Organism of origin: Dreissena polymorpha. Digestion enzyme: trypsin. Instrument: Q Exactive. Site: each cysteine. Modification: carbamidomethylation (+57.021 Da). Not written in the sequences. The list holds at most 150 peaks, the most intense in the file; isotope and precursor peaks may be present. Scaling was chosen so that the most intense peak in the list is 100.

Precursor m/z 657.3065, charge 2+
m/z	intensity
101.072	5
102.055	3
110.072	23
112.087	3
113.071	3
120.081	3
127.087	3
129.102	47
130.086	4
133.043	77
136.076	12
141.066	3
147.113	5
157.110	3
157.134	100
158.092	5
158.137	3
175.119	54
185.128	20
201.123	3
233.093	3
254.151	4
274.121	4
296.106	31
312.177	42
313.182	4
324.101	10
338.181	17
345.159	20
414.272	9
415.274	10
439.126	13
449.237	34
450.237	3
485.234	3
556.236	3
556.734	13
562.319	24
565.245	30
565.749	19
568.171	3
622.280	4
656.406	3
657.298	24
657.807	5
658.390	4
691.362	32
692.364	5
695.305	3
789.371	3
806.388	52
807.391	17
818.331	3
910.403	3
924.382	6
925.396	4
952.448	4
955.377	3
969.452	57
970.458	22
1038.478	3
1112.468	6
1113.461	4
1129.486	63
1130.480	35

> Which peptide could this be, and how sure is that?
AICYDELHHR
Estimated probability: 99%

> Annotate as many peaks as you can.
175.119	y1+
312.177	y2+
449.237	y3+
562.319	y4+
691.362	y5+
806.388	y6+
969.452	y7+
485.234	y7++
1129.486	y8+
565.245	y8++
185.128	b2+
345.159	b3+
158.092	y1-NH3+
789.371	y6-NH3+
556.236	y8-H2O++
556.734	y8-NH3++
157.134	a2+
274.121	IC internal
296.106	CY-CO internal
324.101	CY internal
439.126	CYD internal
568.171	CYDE internal
102.055	imm E
110.072	imm H
112.087	imm R-NH3
133.043	imm C(cam)
136.076	imm Y
158.137	a2+ M+1
313.182	y2+ M+1
450.237	y3+ M+1
565.749	y8++ M+1
692.364	y5+ M+1
807.391	y6+ M+1
970.458	y7+ M+1
1130.480	y8+ M+1

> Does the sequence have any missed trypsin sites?
No missed cleavages.